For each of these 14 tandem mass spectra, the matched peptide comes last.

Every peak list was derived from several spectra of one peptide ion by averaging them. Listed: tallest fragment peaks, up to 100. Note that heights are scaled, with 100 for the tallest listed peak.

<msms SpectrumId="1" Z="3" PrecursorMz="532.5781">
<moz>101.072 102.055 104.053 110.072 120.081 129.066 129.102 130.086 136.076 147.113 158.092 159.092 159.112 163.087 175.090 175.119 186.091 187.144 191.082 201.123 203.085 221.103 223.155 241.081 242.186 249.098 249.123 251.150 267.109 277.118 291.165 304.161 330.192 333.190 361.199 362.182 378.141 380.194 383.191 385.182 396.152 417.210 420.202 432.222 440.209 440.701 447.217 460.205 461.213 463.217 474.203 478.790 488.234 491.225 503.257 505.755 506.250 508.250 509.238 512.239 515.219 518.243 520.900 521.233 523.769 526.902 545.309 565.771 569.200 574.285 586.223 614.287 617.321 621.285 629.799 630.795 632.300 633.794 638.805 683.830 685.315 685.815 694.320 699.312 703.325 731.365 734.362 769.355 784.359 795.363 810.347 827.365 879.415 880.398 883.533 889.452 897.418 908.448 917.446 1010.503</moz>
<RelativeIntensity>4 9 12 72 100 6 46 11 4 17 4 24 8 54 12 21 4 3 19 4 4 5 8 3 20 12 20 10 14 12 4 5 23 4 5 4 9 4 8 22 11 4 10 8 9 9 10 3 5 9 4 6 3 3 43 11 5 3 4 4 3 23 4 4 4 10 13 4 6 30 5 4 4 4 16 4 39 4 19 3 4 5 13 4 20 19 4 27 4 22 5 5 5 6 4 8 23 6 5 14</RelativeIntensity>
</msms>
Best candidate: [Carbamyl]-FEEHLQHEAQER
Confidence: firm, 99%
Matched peaks:
  175.119 y1
  304.161 y2
  432.222 y3
  503.257 y4
  632.300 y5
  769.355 y6
  385.182 y6^2+
  897.418 y7
  1010.503 y8
  505.755 y8^2+
  574.285 y9^2+
  383.191 y9^3+
  638.805 y10^2+
  703.325 y11^2+
  191.082 b1
  586.223 b4
  699.312 b5
  827.365 b6
  158.092 y1-NH3
  614.287 y5-H2O
  879.415 y7-H2O
  880.398 y7-NH3
  440.209 y7-H2O^2+
  440.701 y7-NH3^2+
  565.771 y9-NH3^2+
  629.799 y10-H2O^2+
  694.320 y11-H2O^2+
  810.347 b6-NH3
  474.203 b7-NH3^2+
  163.087 a1
  526.902 precursor-NH3^3+
  223.155 int. HL-CO
  249.098 int. EH-H2O
  251.150 int. HL
  267.109 int. EH
  362.182 int. EHL-H2O
  378.141 int. EEH-H2O
  380.194 int. EHL
  396.152 int. EEH
  508.250 int. EHLQ
  509.238 int. EEHL
  101.072 imm(Q)
  102.055 imm(E)
  110.072 imm(H)
  120.081 imm(F)
  506.250 y8^2+ 13C

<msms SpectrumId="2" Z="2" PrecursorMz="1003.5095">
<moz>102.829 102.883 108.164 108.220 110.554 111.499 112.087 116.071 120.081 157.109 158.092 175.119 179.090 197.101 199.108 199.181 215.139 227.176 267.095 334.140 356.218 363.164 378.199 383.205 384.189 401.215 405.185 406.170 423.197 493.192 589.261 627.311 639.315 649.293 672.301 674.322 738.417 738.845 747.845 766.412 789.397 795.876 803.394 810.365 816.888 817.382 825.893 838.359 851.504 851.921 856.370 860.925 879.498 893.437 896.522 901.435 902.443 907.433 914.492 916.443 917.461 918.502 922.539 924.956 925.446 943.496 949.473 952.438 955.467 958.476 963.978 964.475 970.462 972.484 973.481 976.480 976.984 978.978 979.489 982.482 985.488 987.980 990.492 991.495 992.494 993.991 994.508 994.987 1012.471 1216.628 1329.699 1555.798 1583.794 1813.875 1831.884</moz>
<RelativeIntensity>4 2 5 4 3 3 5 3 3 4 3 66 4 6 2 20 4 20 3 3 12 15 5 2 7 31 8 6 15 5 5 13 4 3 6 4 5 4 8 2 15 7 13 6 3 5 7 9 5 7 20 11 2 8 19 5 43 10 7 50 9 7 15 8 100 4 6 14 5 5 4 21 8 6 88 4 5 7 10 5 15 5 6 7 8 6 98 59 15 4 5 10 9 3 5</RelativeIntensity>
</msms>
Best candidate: ILELAGFLD[Carboxy]SYIPEPER
Confidence: good, 90%
Matched peaks:
  175.119 y1
  401.215 y3
  627.311 y5
  990.492 y8
  227.176 b2
  356.218 b3
  157.109 y1-H2O
  158.092 y1-NH3
  383.205 y3-H2O
  384.189 y3-NH3
  972.484 y8-H2O
  199.181 a2
  994.508 precursor-H2O^2+
  112.087 imm(R-NH3)
  120.081 imm(F)
  991.495 y8 13C
  992.494 y8 13C2

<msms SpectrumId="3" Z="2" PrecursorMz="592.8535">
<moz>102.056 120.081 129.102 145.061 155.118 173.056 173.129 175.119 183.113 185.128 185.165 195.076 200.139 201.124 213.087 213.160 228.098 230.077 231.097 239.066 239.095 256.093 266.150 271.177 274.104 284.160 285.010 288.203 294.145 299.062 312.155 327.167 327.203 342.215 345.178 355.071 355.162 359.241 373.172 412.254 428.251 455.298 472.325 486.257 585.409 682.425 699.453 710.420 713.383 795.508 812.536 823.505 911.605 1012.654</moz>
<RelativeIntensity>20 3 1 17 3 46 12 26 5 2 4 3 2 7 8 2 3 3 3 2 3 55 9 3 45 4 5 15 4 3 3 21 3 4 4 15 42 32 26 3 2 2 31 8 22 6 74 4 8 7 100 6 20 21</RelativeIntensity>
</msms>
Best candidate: [Carbamyl]-ETVLNLLALR
Confidence: firm, 99%
Matched peaks:
  175.119 y1
  288.203 y2
  359.241 y3
  472.325 y4
  585.409 y5
  699.453 y6
  812.536 y7
  911.605 y8
  1012.654 y9
  173.056 b1
  274.104 b2
  373.172 b3
  486.257 b4
  713.383 b6
  271.177 y2-NH3
  342.215 y3-NH3
  455.298 y4-NH3
  682.425 y6-NH3
  795.508 y7-NH3
  256.093 b2-H2O
  355.162 b3-H2O
  145.061 a1
  345.178 a3
  173.129 int. TV-CO
  183.113 int. TV-H2O
  185.128 int. LA
  185.165 int. VL-CO
  201.124 int. TV
  213.160 int. VL
  327.203 int. VLN
  412.254 int. NLLA
  428.251 int. TVLN
  102.056 imm(E)

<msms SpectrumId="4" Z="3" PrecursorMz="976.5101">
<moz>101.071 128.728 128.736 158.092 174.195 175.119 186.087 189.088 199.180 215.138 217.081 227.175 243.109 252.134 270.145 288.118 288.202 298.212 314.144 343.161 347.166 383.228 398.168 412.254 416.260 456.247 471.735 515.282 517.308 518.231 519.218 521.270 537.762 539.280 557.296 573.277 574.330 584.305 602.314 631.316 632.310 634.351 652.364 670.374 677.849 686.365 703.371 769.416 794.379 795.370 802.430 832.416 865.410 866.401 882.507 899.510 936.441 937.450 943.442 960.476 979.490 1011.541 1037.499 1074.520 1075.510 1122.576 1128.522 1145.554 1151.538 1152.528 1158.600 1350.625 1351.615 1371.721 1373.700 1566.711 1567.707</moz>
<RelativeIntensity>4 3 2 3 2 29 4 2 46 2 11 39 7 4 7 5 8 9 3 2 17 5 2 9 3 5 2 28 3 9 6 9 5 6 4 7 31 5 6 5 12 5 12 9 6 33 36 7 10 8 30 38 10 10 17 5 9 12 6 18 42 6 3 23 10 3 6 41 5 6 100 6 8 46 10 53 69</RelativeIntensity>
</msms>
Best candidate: M[Oxidation]IRISDAAQAHFAKLLANQEEGTQIR
Confidence: good, 90%
Matched peaks:
  175.119 y1
  288.202 y2
  416.260 y3
  517.308 y4
  574.330 y5
  703.371 y6
  832.416 y7
  960.476 y8
  1074.520 y9
  537.762 y9^2+
  1145.554 y10
  573.277 y10^2+
  1371.721 y12
  686.365 y12^2+
  158.092 y1-NH3
  943.442 y8-NH3
  471.735 y8-H2O^2+
  1128.522 y10-NH3
  677.849 y12-NH3^2+
  288.118 int. EGT
  298.212 int. LLA
  314.144 int. ANQ
  412.254 int. LLAN
  101.071 imm(Q)
  1075.510 y9 13C

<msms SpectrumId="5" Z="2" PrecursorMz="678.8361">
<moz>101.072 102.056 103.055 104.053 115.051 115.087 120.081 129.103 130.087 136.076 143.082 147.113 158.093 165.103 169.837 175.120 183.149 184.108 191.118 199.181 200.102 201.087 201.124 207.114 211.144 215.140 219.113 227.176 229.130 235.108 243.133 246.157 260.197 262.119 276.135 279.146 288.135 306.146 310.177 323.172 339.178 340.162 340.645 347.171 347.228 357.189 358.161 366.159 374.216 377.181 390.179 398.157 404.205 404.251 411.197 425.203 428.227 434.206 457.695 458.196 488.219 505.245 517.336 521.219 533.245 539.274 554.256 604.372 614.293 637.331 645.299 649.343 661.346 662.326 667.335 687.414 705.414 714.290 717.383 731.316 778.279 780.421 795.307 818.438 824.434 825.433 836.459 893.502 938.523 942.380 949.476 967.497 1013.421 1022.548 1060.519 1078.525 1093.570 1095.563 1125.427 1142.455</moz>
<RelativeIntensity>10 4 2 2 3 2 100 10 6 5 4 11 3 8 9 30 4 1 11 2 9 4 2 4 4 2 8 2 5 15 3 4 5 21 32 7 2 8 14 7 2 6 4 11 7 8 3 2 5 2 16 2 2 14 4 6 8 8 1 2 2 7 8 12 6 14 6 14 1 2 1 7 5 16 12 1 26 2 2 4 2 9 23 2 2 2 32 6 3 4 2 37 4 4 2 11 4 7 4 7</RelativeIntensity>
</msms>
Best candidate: [Carbamyl]-AFQMMTSLGSLK
Confidence: firm, 99%
Matched peaks:
  147.113 y1
  260.197 y2
  347.228 y3
  404.251 y4
  517.336 y5
  604.372 y6
  705.414 y7
  836.459 y8
  967.497 y9
  1095.563 y10
  115.051 b1
  262.119 b2
  390.179 b3
  521.219 b4
  129.103 y1-H2O
  130.087 y1-NH3
  818.438 y8-H2O
  949.476 y9-H2O
  1078.525 y10-NH3
  539.274 y10-H2O^2+
  201.124 int. SL
  276.135 int. FQ
  101.072 imm(Q)
  104.053 imm(M)
  120.081 imm(F)

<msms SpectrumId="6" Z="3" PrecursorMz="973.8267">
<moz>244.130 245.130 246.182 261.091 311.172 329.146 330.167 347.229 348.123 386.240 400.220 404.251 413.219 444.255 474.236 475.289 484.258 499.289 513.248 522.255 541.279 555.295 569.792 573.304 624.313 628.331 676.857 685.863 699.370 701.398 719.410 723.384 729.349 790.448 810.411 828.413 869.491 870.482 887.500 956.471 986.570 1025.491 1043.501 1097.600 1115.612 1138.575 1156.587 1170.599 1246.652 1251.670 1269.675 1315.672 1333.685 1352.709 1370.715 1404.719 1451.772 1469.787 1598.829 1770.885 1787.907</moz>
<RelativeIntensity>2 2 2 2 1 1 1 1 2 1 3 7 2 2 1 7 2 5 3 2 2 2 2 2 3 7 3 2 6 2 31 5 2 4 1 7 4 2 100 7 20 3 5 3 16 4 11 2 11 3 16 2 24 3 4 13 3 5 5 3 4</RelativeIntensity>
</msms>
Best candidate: VEAEQSLITVEGDKASM[Oxidation]EVPAPFAGTVK
Confidence: good, 90%
Matched peaks:
  246.182 y2
  347.229 y3
  404.251 y4
  475.289 y5
  719.410 y7
  790.448 y8
  887.500 y9
  444.255 y9^2+
  986.570 y10
  1115.612 y11
  386.240 y4-H2O
  701.398 y7-H2O
  869.491 y9-H2O
  1097.600 y11-H2O
  244.130 int. DK
  245.130 int. PF
  329.146 int. AEQ
  330.167 int. TVE
  413.219 int. PAPF
  474.236 int. PFAGT
  484.258 int. PAPFA
  541.279 int. PAPFAG
  573.304 int. PFAGTV
  870.482 y9-H2O 13C

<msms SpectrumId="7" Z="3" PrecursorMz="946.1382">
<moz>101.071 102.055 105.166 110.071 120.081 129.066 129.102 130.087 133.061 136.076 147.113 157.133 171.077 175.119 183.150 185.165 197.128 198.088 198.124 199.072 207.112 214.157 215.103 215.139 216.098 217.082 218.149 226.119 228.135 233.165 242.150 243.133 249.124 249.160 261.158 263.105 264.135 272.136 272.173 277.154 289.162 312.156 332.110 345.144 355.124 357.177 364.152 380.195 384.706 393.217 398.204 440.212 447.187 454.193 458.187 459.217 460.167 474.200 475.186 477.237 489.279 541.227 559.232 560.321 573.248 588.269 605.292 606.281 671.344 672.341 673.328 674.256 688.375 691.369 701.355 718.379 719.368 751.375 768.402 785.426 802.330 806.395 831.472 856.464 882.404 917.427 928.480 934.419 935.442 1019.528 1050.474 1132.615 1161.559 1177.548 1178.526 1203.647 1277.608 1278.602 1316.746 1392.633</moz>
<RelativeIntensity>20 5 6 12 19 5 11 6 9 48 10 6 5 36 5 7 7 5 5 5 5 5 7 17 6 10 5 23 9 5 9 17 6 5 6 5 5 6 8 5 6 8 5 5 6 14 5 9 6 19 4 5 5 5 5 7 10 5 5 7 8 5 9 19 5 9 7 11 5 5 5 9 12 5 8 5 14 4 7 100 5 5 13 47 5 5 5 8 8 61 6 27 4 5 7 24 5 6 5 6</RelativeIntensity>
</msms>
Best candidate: IENTF[Deamidated]LSEDQVDQLALYAPQATVNR
Confidence: firm, 99%
Matched peaks:
  175.119 y1
  289.162 y2
  489.279 y4
  560.321 y5
  688.375 y6
  785.426 y7
  393.217 y7^2+
  856.464 y8
  1019.528 y9
  1132.615 y10
  1203.647 y11
  1316.746 y12
  243.133 b2
  357.177 b3
  606.281 b5
  719.368 b6
  806.395 b7
  935.442 b8
  1050.474 b9
  1178.526 b10
  1277.608 b11
  1392.633 b12
  272.136 y2-NH3
  671.344 y6-NH3
  768.402 y7-NH3
  384.706 y7-NH3^2+
  440.212 b4-H2O
  588.269 b5-H2O
  701.355 b6-H2O
  917.427 b8-H2O
  215.139 a2
  691.369 a6
  198.088 int. NT-H2O
  198.124 int. PQ-CO
  199.072 int. SE-H2O
  214.157 int. QL-CO
  215.103 int. VD
  216.098 int. NT
  217.082 int. SE
  226.119 int. PQ
  228.135 int. QV
  242.150 int. QL
  249.160 int. LY-CO
  277.154 int. LY
  332.110 int. SED
  345.144 int. ENT
  364.152 int. NTF[Deamidated]
  398.204 int. PQAT
  458.187 int. DQVD
  460.167 int. SEDQ
  477.237 int. NTF[Deamidated]L
  101.071 imm(Q)
  102.055 imm(E)
  120.081 imm(F)
  136.076 imm(Y)
  1278.602 b11 13C

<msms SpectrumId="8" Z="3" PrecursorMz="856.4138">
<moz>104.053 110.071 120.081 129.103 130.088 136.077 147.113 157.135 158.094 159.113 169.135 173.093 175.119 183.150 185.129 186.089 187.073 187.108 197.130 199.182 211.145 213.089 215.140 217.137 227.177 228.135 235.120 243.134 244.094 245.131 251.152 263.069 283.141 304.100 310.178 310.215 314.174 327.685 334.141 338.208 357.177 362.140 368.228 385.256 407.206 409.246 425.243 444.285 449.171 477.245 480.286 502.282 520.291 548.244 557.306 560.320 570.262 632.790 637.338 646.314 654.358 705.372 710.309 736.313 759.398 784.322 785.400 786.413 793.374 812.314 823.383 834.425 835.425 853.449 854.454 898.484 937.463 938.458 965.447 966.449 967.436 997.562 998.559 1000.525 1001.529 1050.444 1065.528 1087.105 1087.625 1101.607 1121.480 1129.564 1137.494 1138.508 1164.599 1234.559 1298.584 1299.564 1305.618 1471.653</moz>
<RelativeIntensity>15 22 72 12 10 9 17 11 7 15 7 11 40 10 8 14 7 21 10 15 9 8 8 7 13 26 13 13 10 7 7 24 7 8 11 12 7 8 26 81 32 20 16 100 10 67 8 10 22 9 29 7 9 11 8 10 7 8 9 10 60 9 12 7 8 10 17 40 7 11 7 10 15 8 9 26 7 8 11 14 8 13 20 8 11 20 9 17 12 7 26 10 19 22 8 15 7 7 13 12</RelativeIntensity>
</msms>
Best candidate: ATPHINAEMGDF[Deamidated]ADVVLMPGDPLR
Confidence: firm, 99%
Matched peaks:
  175.119 y1
  385.256 y3
  557.306 y5
  654.358 y6
  327.685 y6^2+
  785.400 y7
  898.484 y8
  997.562 y9
  173.093 b2
  407.206 b4
  520.291 b5
  705.372 b7
  834.425 b8
  965.447 b9
  1137.494 b11
  736.313 b14^2+
  158.094 y1-NH3
  368.228 y3-NH3
  637.338 y6-NH3
  793.374 y15-NH3^2+
  502.282 b5-H2O
  937.463 a9
  304.100 int. MGD
  314.174 int. DVV
  104.053 imm(M)
  110.071 imm(H)
  120.081 imm(F)
  938.458 a9 13C
  1138.508 b11 13C

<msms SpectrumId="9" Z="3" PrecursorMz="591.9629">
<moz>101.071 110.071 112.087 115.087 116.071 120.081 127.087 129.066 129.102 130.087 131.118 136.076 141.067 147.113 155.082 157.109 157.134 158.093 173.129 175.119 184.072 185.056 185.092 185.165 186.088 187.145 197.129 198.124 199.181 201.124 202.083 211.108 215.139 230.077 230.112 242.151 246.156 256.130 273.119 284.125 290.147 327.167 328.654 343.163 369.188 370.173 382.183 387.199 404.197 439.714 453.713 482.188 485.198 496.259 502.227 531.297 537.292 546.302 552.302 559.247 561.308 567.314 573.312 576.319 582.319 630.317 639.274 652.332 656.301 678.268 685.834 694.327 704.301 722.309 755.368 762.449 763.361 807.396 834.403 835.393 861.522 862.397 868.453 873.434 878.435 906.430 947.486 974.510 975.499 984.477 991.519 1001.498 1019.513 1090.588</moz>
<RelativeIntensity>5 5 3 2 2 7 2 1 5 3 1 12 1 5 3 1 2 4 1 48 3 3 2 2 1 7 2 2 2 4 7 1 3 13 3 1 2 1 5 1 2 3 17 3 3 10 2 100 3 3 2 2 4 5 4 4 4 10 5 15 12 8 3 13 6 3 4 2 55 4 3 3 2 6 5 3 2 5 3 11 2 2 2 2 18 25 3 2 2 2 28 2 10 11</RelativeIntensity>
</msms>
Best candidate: NDLQGATLAIVPGDPDR + a sodium ion in place of a proton (+21.982 Da) (site open)
Confidence: firm, 99%
Matched peaks:
  175.119 y1
  290.147 y2
  387.199 y3
  502.227 y4
  559.247 y5
  656.301 y6
  328.654 y6^2+
  755.368 y7
  868.453 y8
  722.309 b7
  835.393 b8
  906.430 b9
  1019.513 b10
  157.109 y1-H2O
  158.093 y1-NH3
  273.119 y2-NH3
  369.188 y3-H2O
  370.173 y3-NH3
  485.198 y4-NH3
  639.274 y6-NH3
  704.301 b7-H2O
  1001.498 b10-H2O
  807.396 a8
  878.435 a9
  991.519 a10
  127.087 int. PG-CO
  129.066 int. GA
  155.082 int. PG
  186.088 int. QG
  187.145 int. TL-CO
  197.129 int. VP
  215.139 int. TL
  230.112 int. GAT
  242.151 int. LQ
  482.188 int. PGDPD
  101.071 imm(Q)
  112.087 imm(R-NH3)

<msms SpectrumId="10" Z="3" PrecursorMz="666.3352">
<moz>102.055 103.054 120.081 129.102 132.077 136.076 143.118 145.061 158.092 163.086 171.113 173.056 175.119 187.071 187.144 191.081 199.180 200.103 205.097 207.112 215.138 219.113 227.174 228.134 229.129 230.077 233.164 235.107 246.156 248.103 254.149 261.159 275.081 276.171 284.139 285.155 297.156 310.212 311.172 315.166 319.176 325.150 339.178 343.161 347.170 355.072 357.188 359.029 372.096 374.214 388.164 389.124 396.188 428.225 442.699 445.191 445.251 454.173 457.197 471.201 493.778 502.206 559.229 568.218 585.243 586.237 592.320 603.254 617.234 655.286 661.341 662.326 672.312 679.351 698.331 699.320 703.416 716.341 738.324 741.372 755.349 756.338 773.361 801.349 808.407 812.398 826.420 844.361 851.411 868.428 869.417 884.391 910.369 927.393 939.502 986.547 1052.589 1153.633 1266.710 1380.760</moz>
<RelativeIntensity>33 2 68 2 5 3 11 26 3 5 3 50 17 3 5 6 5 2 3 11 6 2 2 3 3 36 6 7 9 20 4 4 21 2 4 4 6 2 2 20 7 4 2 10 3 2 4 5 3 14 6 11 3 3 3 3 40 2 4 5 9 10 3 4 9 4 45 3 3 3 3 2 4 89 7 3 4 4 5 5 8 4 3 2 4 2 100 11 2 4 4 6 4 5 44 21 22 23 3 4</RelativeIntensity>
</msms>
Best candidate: [Carbamyl]-EGINC[Carbamidomethyl]NLTLLFSFAQAR
Confidence: firm, 99%
Matched peaks:
  175.119 y1
  246.156 y2
  374.214 y3
  445.251 y4
  592.320 y5
  679.351 y6
  826.420 y7
  939.502 y8
  1052.589 y9
  1153.633 y10
  1266.710 y11
  1380.760 y12
  173.056 b1
  230.077 b2
  343.161 b3
  617.234 b5
  844.361 b7
  158.092 y1-NH3
  229.129 y2-NH3
  357.188 y3-NH3
  428.225 y4-NH3
  661.341 y6-H2O
  662.326 y6-NH3
  808.407 y7-H2O
  325.150 b3-H2O
  927.393 b8-H2O
  145.061 a1
  315.166 a3
  143.118 int. GI-CO
  171.113 int. GI
  187.144 int. LT-CO
  199.180 int. LL-CO
  200.103 int. AQ
  207.112 int. FS-CO
  215.138 int. LT
  219.113 int. FA
  227.174 int. LL
  228.134 int. IN
  233.164 int. LF-CO
  235.107 int. FS
  261.159 int. LF
  275.081 int. NC[Carbamidomethyl]
  285.155 int. GIN
  347.170 int. FAQ
  388.164 int. INC[Carbamidomethyl]
  389.124 int. NC[Carbamidomethyl]N
  445.191 int. GINC[Carbamidomethyl]
  502.206 int. INC[Carbamidomethyl]N
  102.055 imm(E)
  120.081 imm(F)

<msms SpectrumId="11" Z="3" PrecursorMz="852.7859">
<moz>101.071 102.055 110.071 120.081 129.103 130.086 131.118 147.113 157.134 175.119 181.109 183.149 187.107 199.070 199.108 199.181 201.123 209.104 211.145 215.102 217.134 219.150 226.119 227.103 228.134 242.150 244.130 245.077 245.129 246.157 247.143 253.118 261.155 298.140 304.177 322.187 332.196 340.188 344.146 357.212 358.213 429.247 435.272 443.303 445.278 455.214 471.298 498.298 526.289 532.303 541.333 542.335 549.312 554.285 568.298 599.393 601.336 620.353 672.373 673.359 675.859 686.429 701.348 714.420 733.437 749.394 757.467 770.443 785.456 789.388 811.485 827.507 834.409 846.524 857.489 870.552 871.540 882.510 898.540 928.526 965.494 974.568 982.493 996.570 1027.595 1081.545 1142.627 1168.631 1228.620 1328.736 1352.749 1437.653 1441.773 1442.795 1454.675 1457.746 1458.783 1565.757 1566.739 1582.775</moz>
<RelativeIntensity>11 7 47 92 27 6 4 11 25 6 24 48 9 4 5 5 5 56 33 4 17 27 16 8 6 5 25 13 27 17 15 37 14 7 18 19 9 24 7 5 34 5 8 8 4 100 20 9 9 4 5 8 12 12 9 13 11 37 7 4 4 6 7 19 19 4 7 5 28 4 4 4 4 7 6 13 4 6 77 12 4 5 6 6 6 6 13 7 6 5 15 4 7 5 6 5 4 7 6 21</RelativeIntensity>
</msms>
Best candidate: HALLNAILQPEQFVEIGESLANK with a sodium ion in place of a proton (+21.982 Da); the site is not settled
Confidence: firm, 99%
Matched peaks:
  554.285 y5
  982.493 y9
  1081.545 y10
  1228.620 y11
  1582.775 y14
  209.104 b2
  322.187 b3
  435.272 b4
  549.312 b5
  620.353 b6
  733.437 b7
  846.524 b8
  974.568 b9
  1328.736 b12
  1565.757 y14-NH3
  304.177 b3-H2O
  358.213 b7-H2O^2+
  1458.783 b13-NH3
  181.109 a2
  101.071 imm(Q)
  102.055 imm(E)
  110.071 imm(H)
  120.081 imm(F)
  1566.739 y14-NH3 13C

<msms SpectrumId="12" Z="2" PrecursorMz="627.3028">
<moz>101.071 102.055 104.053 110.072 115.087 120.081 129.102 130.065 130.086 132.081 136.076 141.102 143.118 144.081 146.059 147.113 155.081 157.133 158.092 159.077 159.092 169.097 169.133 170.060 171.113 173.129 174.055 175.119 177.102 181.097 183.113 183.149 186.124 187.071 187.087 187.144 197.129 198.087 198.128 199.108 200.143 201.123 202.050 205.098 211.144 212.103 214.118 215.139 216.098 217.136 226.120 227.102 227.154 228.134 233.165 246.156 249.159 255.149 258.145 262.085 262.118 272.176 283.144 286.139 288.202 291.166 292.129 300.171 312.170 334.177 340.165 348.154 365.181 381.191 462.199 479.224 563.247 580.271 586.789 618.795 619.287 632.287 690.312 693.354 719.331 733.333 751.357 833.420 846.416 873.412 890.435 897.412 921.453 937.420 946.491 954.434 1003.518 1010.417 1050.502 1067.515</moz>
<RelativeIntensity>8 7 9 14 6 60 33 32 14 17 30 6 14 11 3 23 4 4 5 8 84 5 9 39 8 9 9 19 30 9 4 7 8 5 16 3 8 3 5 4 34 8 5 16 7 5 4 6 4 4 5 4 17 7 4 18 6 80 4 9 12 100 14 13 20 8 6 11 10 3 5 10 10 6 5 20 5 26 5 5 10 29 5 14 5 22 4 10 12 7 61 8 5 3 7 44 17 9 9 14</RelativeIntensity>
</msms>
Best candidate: WLGGM[Oxidation]LTNW[Dioxidation]K
Confidence: firm, 99%
Matched peaks:
  147.113 y1
  365.181 y2
  479.224 y3
  580.271 y4
  693.354 y5
  897.412 y7
  954.434 y8
  1067.515 y9
  300.171 b2
  129.102 y1-H2O
  130.086 y1-NH3
  348.154 y2-NH3
  462.199 y3-NH3
  563.247 y4-NH3
  833.420 y7-CH4SO
  890.435 y8-CH4SO
  1003.518 y9-CH4SO
  272.176 a2
  228.134 int. LGG
  262.085 int. GGM[Oxidation]
  104.053 imm(M)
  159.092 imm(W)

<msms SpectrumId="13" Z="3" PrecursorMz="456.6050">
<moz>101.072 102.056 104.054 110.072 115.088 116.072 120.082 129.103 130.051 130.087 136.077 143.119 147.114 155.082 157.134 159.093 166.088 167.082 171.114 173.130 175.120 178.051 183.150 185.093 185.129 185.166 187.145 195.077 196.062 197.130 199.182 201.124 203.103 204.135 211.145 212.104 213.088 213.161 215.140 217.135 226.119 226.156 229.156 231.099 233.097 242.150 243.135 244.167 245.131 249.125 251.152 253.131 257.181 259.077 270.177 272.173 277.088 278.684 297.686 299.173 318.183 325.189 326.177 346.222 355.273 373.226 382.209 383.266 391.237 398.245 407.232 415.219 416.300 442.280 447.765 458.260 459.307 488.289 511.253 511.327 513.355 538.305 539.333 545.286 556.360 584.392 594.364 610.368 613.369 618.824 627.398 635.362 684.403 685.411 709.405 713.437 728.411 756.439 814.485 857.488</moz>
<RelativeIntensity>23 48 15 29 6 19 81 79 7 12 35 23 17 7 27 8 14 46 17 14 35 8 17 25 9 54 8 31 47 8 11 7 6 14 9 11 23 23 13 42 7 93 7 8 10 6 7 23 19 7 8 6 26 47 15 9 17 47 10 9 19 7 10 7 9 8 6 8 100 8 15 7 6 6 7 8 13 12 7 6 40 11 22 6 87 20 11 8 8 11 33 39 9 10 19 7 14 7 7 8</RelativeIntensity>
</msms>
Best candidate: IVGLQTEAPLK[Carbamyl]R
Confidence: firm, 99%
Matched peaks:
  175.120 y1
  346.222 y2
  459.307 y3
  556.360 y4
  278.684 y4^2+
  627.398 y5
  756.439 y6
  857.488 y7
  213.161 b2
  383.266 b4
  511.327 b5
  442.280 y3-NH3
  539.333 y4-NH3
  610.368 y5-NH3
  594.364 b6-H2O
  185.166 a2
  355.273 a4
  684.403 precursor^2+
  299.173 int. GLQ
  398.245 int. VGLQ
  101.072 imm(Q)
  102.056 imm(E)

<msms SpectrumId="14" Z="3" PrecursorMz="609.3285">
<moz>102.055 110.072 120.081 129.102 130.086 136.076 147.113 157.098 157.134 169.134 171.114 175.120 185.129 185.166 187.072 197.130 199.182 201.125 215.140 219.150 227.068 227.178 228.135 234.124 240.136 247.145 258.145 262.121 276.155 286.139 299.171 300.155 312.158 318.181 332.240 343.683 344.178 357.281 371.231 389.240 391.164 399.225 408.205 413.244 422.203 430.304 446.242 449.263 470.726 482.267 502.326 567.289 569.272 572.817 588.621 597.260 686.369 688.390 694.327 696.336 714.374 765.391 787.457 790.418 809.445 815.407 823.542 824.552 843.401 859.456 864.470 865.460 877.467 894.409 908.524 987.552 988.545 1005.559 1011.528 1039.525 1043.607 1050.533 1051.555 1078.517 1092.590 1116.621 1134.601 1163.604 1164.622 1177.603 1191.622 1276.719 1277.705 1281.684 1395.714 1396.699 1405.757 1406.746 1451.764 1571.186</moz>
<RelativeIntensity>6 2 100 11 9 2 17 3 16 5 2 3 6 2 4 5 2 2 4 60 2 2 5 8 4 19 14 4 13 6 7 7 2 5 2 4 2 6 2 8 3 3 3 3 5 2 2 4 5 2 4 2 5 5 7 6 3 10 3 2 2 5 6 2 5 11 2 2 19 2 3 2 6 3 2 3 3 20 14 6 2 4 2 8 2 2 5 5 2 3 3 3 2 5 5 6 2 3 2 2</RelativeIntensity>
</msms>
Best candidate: FVAINFEPVVGEILEK with a sodium ion in place of a proton (+21.982 Da) (unlocalised)
Confidence: firm, 99%
Matched peaks:
  147.113 y1
  276.155 y2
  389.240 y3
  502.326 y4
  688.390 y6
  787.457 y7
  1134.601 y10
  1395.714 y12
  790.418 y14^2+
  247.145 b2
  318.181 b3
  843.401 b7
  1039.525 b9
  129.102 y1-H2O
  130.086 y1-NH3
  258.145 y2-H2O
  371.231 y3-H2O
  1177.603 b11-H2O
  219.150 a2
  815.407 a7
  1011.528 a9
  157.098 int. VG
  157.134 int. AI-CO
  169.134 int. PV-CO
  171.114 int. VA
  185.129 int. AI
  187.072 int. GE
  197.130 int. PV
  199.182 int. IL-CO
  227.178 int. IL
  228.135 int. IN
  234.124 int. NF-CO
  262.121 int. NF
  286.139 int. VGE
  299.171 int. AIN
  300.155 int. GEI
  399.225 int. VGEI
  413.244 int. GEIL
  446.242 int. AINF
  482.267 int. PVVGE
  102.055 imm(E)
  120.081 imm(F)
  1396.699 y12 13C

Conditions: Source organism: Escherichia coli. The fragmentation method was HCD.